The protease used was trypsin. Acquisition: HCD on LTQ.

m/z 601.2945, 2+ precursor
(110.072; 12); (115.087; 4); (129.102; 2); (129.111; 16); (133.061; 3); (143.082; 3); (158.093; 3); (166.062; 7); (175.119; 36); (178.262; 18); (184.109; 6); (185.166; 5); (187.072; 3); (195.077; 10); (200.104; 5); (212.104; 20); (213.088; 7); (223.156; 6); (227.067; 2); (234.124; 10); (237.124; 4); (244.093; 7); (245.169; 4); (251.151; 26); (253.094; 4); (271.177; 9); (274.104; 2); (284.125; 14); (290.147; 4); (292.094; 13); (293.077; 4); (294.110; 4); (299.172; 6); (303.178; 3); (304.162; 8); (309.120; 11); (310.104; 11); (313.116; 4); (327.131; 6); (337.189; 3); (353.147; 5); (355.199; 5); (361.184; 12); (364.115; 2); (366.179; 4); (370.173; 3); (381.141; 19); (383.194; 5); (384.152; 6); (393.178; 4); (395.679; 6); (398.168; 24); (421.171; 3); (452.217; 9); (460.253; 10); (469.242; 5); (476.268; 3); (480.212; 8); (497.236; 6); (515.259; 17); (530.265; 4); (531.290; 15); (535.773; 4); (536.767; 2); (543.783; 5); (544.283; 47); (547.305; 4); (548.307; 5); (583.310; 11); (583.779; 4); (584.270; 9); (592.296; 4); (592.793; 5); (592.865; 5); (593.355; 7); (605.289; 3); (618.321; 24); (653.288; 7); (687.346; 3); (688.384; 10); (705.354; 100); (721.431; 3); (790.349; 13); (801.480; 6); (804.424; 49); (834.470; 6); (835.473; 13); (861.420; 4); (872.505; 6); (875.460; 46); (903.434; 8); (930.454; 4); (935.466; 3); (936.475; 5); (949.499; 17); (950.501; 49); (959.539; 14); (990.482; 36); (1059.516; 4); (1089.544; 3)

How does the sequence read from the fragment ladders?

Neutral mass 1200.574 Da (precursor m/z 601.2945, 2+).

From a start of water plus a proton (19.018), the y ions read from the C-terminal end:
y1 175.119: +156.101 = R
y2 290.147: +115.028 = D
y3 361.184: +71.037 = A
y4 460.253: +99.069 = V
y5 531.290: +71.037 = A
y6 618.321: +87.031 = S
y7 705.354: +87.033 = S
y8 804.424: +99.070 = V
y9 875.460: +71.036 = A
y10 990.482: +115.022 = D
How far from the last y ion to MH+? 211.10 = tentatively N + P, order unknown

b series, N-terminal residue first, counted from a proton (1.007):
b2 212.104: +211.097 = tentatively N + P, order unknown
b3 327.131: +115.027 = D
b4 398.168: +71.037 = A
b5 497.236: +99.068 = V
b6 584.270: +87.034 = S

These steps get as far as [211.097]DAVSSAVADR, leaving the gaps open.

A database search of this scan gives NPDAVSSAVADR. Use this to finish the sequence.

211.097: NP, 211.096 by calculation
Calculated mass 1200.573 Da; observed 1200.574 Da.

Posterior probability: 0.99
Ion assignments:
158.093  y1-NH3
175.119  y1
184.109  a2
187.072  int(DA)
195.077  b2-NH3
212.104  b2
213.088  int(PD)
284.125  int(PDA)
290.147  y2
309.120  b3-H2O
310.104  b3-NH3
327.131  b3
361.184  y3
370.173  a4
381.141  b4-NH3
383.194  int(PDAV)
398.168  b4
460.253  y4
469.242  a5
480.212  b5-NH3
497.236  b5
531.290  y5
584.270  b6
592.296  precursor-H2O^2+
592.793  precursor-H2O^2+ M+1
618.321  y6
653.288  b7-H2O
687.346  y7-H2O
705.354  y7
804.424  y8
875.460  y9
990.482  y10